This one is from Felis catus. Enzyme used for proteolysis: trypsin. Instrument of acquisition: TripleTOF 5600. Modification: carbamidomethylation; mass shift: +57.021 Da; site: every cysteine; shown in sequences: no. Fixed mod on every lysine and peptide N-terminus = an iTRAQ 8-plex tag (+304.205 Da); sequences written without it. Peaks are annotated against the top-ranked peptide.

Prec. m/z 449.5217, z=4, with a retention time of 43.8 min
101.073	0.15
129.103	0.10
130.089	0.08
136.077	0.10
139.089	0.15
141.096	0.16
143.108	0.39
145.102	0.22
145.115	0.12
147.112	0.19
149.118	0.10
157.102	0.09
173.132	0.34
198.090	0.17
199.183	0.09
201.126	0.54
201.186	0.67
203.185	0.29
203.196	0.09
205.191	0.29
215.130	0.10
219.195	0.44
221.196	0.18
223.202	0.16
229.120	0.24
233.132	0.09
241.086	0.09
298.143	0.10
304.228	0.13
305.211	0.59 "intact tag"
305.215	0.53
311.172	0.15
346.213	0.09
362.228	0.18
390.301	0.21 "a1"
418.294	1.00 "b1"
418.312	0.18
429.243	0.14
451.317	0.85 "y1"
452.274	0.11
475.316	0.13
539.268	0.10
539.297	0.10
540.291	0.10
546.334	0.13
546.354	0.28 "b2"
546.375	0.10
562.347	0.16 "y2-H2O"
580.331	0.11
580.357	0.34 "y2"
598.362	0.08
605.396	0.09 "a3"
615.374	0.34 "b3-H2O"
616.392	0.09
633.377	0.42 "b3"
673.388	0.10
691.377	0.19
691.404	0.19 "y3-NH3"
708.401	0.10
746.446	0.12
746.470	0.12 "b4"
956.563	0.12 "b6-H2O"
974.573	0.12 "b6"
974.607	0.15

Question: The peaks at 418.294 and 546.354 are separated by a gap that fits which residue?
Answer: It works out to 128.060, which fits glutamine (Q) (residue mass 128.059).

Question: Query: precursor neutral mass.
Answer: The m/z less the proton mass (1.00728), all multiplied by 4, is 1794.058 Da.

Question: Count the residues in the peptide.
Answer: It contains 10 residues.

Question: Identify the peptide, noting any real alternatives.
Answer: {"IQSLLDIQEK": 0.99}

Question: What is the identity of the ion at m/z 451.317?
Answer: That peak, m/z 451.317, is y1: the last residue (K), charge 1+.